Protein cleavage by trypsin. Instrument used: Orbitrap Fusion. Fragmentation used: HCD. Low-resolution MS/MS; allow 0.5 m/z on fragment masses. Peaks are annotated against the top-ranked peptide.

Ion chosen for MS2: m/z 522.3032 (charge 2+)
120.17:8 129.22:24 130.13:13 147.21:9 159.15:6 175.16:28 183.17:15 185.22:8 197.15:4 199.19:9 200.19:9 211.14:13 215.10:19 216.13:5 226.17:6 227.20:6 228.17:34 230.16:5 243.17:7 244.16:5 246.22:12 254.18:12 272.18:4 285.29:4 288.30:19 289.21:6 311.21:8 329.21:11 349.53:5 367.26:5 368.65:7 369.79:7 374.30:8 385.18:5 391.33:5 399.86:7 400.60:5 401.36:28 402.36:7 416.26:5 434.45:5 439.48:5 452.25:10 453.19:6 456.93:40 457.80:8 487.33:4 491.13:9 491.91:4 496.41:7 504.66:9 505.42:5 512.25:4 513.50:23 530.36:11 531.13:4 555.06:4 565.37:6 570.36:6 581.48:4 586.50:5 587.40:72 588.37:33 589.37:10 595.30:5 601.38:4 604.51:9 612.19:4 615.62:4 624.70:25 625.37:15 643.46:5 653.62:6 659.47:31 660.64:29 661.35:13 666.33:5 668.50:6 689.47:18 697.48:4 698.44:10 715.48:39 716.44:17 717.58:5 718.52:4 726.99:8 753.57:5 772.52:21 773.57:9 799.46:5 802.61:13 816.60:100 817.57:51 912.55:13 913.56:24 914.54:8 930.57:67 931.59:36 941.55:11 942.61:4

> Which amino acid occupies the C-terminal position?
That is arginine (R).

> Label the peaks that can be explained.
y1 +R (175.16), y2 +I (288.30), y3 +Q (416.26), y4 +N (530.36), y5 +G (587.40), y6 +K (715.48), y7 +S (802.61), b3 +QIS (329.21), y5-17 (570.36), y6-18 (697.48), y6-17 (698.44), b3-18 (311.21), b5-18 (496.41), prec-18^2 (513.50), y5 13C (588.37), y6 13C (716.44)

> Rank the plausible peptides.
QISKGNQIR - 99%

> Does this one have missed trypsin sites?
Yes: after K4 (1 in all).

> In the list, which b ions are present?
b3.

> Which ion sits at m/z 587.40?
Peak m/z 587.40 -> y5: the last 5 residues (GNQIR), charge 1+.